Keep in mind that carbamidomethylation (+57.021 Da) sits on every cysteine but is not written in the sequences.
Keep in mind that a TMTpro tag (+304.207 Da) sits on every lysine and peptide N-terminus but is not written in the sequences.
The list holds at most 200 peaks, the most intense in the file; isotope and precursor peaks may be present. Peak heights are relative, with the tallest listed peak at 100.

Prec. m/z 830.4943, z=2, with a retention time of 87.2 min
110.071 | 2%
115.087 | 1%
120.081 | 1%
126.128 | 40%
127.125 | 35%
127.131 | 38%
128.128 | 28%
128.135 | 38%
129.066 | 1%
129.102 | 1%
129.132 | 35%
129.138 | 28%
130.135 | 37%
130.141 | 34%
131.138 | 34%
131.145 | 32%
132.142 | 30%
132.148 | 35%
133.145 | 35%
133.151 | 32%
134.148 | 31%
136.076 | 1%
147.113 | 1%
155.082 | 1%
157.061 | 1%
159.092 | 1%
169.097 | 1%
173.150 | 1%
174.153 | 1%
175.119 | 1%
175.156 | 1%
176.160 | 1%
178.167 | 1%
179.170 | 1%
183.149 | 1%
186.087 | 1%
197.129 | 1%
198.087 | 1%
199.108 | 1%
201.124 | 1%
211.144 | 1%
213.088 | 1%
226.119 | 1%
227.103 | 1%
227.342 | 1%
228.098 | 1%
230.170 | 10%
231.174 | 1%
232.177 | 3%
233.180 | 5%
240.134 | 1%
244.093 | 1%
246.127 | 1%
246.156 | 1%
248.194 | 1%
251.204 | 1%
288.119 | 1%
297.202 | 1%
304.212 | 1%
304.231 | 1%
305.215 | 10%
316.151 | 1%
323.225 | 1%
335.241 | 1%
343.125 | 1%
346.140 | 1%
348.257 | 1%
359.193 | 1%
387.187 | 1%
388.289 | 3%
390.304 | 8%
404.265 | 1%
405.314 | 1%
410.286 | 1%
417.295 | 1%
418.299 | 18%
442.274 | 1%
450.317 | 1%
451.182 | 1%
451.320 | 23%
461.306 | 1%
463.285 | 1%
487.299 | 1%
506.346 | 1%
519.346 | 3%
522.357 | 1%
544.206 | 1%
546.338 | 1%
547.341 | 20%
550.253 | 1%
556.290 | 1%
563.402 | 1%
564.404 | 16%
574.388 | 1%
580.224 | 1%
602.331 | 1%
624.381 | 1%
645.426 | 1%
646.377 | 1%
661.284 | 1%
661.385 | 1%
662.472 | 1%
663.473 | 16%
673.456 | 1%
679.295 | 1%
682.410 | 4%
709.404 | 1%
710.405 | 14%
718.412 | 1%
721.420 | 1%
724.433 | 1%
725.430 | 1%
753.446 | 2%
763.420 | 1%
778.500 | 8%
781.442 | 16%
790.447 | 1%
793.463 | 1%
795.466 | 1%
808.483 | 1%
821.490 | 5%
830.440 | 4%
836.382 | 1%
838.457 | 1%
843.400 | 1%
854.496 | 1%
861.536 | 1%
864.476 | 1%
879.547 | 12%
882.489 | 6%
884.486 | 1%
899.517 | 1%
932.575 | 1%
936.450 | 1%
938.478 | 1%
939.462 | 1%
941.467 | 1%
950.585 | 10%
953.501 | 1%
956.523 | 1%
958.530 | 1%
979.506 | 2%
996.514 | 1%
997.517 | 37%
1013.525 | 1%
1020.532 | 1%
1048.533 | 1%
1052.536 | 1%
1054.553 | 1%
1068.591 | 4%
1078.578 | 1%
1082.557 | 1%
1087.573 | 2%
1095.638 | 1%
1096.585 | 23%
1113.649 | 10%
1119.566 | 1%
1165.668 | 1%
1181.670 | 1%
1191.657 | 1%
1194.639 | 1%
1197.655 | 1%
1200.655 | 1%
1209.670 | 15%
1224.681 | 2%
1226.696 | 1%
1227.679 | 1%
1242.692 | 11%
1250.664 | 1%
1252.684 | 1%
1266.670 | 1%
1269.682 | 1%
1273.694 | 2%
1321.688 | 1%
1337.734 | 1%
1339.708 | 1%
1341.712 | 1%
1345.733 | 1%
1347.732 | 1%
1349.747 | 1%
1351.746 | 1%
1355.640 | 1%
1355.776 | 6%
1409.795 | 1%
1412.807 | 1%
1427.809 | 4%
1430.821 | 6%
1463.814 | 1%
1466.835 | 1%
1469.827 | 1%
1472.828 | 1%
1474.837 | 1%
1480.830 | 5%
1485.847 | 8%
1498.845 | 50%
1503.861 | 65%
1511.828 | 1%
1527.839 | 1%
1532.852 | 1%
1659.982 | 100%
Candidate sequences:
#1 LEYATDVLK [0.99]
Modified residues: only the fixed ones
Calculated monoisotopic mass: 1658.9740 Da
Error: +0.0 ppm
Intensity explained: 80%
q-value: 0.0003
Precursor neutral mass: 1658.974 Da
Annotation:
1659.982: precursor
126.128: tag reporter
128.135: tag reporter
127.131: tag reporter
997.517: b6
130.135: tag reporter
129.132: tag reporter
133.145: tag reporter
127.125: tag reporter
132.148: tag reporter
131.138: tag reporter
130.141: tag reporter
133.151: tag reporter
131.145: tag reporter
134.148: tag reporter
132.142: tag reporter
129.138: tag reporter
128.128: tag reporter
451.320: y1
1096.585: b7
547.341: b2
418.299: b1
663.473: y3
564.404: y2
781.442: b4
1209.670: b8
710.405: b3
879.547: y5
1242.692: y8
950.585: y6
1113.649: y7
305.215: cleaved tag
778.500: y4
390.304: a1
882.489: b5
821.490: precursor-H2O^2
682.410: a3
1068.591: a7
519.346: a2
979.506: b6-H2O
1224.681: y8-H2O
753.446: a4
1181.670: a8
864.476: b5-H2O
136.076: immonium Y
854.496: a5
1191.657: b8-H2O
1078.578: b7-H2O
1095.638: y7-H2O
861.536: y5-H2O
932.575: y6-H2O
451.182: int(YATD)
316.151: int(TDV)
288.119: int(ATD)
387.187: int(ATDV)

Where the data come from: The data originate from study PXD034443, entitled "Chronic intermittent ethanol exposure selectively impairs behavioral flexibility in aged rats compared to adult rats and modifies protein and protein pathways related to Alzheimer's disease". The sample was sourced from Rattus norvegicus. Recorded for this sample: material: hippocampus; time: young adult (8 weeks old at start); tmt mix: ethanol gavage and water gavage rats; fraction: 4. Digestion was done with trypsin. The mass spectrometer used for acquisition was Q Exactive HF.